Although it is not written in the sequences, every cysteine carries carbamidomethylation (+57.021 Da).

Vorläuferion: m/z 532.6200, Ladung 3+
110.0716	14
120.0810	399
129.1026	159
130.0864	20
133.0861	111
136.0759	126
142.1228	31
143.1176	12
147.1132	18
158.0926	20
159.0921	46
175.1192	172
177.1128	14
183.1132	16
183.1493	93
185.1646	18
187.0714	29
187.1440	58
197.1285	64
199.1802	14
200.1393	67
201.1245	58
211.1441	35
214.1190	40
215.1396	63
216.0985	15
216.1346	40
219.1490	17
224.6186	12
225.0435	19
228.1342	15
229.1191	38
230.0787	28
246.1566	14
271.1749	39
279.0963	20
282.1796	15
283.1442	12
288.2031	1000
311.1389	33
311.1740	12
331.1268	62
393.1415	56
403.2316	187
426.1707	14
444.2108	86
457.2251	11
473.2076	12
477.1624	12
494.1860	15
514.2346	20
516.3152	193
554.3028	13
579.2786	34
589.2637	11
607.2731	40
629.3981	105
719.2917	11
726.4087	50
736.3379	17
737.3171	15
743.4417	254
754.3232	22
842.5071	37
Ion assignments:
120.08,imm F
136.08,imm Y
158.09,y(1)-NH3
175.12,y(1)
187.14,a(2)
197.13,b(2)-H2O
200.14,internal NL-CO
201.12,internal LD-CO
214.12,internal VN
215.14,b(2)
216.10,internal TN
228.13,internal NL
229.12,internal LD
230.08,internal ND
271.17,y(2)-NH3
279.10,internal DY
283.14,internal YF-CO
288.20,y(2)
311.14,internal YF
311.17,b(3)-H2O
331.13,internal TND
393.14,internal NDY
403.23,y(3)
444.21,b(4)
494.19,internal TNDY
516.32,y(4)
579.28,a(5)
589.26,b(5)-H2O
607.27,b(5)
629.40,y(5)
726.41,y(6)-NH3
736.34,b(6)-H2O
737.32,b(6)-NH3
743.44,y(6)
842.51,y(7)
Possible sequences:
  LTNDYFVNLLDIR (prob. 99%)
Matched intensity: 80%; Backbone bonds with an ion: 10 of 12; Observed mass: 1594.838 Da

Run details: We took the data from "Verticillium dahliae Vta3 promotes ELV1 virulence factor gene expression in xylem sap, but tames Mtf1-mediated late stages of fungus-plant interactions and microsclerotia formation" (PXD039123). Origin (species): Verticillium dahliae JR2. The study examines how the transcription factor Vta3 of the tomato wilt fungus Verticillium dahliae controls virulence genes and the regulator Mtf1. For proteomics, GFP-Trap pull-downs from the wild type, a free-GFP strain and a Vta3-GFP strain tested whether Mtf1 co-purifies with Vta3. Proteolytic enzyme: trypsin. Data acquired on Q Exactive HF. Charge deconvolution was applied to those fragments whose charge was readable.